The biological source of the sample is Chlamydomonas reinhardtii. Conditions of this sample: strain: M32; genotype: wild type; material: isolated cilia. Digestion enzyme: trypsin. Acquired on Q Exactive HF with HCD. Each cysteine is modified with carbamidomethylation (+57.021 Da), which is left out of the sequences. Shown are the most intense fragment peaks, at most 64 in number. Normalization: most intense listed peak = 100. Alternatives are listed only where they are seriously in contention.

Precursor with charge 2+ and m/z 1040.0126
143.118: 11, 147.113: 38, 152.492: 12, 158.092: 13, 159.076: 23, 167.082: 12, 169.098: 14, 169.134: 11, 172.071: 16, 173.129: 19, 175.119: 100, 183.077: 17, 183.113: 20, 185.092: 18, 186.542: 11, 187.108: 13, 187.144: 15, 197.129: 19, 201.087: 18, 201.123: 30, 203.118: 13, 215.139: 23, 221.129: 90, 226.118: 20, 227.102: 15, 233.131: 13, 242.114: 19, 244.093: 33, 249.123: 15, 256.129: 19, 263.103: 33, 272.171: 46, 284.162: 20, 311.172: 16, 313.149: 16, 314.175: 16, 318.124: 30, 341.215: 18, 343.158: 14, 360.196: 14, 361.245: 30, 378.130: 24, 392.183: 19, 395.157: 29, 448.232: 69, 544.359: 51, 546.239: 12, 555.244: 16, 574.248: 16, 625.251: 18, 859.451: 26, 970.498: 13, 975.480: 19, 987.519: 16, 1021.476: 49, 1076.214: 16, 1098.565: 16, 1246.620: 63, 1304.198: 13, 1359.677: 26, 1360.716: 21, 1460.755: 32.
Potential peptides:
1) FDDQLTLMQQEADQIRK (0.99)
Modified residues: none
Precursor mass error: +0.2 ppm
Intensity explained: 19%
Bonds covered: 7 of 16
Cleavage: one end was not made by the enzyme
Residues the ladder does not order: F1-D2, Q4-L5, T6-L7, M8-Q9, Q10-D13, Q14-R16
Fragment ions: y1 +K (147.113), y4 +QIR (544.359), y8 (987.519), y10 +MQ (1246.620), y12 +TL (1460.755), b2 +FD (263.103), b3 +D (378.130), y8-NH3 (970.498), y9-NH3 (1098.565)